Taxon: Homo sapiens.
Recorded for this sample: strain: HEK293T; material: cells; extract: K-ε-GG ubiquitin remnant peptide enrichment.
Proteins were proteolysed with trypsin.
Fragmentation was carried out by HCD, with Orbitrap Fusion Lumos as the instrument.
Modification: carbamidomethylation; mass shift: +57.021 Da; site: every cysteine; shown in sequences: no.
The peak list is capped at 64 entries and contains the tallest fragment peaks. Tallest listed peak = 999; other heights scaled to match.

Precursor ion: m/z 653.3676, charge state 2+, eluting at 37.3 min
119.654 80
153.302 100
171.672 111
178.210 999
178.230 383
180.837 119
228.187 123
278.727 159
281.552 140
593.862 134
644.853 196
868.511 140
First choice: RPSSVK[GG]VFSGK - 0.55
Fragment assignments:
parent-NH3^2+ 644.853
b7 868.511